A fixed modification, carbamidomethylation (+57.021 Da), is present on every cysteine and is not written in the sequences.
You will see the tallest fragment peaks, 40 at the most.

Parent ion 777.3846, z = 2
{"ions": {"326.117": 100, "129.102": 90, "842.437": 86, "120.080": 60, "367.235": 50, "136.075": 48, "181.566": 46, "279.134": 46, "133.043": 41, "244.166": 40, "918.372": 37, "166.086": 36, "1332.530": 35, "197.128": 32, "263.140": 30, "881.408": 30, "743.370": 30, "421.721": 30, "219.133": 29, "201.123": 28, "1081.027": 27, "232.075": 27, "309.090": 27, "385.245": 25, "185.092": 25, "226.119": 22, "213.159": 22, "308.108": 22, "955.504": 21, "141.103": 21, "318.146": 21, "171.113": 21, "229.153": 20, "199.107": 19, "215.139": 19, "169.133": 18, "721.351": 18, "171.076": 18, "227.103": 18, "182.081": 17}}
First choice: NDAKTVNVITTACF
Confidence: 0.90
Elemental formula: C66H108N18O23S; Theoretical neutral mass: 1552.7555 Da; Precursor error: -0.6 ppm; Share of listed intensity explained: 30%; Protein: Protein SDA1 homolog (SDAD1, Q9NVU7); Observed mass: 1552.755 Da; Residues the ladder does not order: N1-N7, I9-A12
Fragment matches: y1+ +F 166.086, y2+ +C 326.117, b7+ 743.370, b8+ +V 842.437, b8++ 421.721, y2-H2O+ 308.108, imm(F) 120.080, imm(C(cam)) 133.043

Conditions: The biological source of the sample is Homo sapiens. enzyme=chymotrypsin. The measurements used Orbitrap Eclipse as the mass spectrometer and HCD for fragmentation.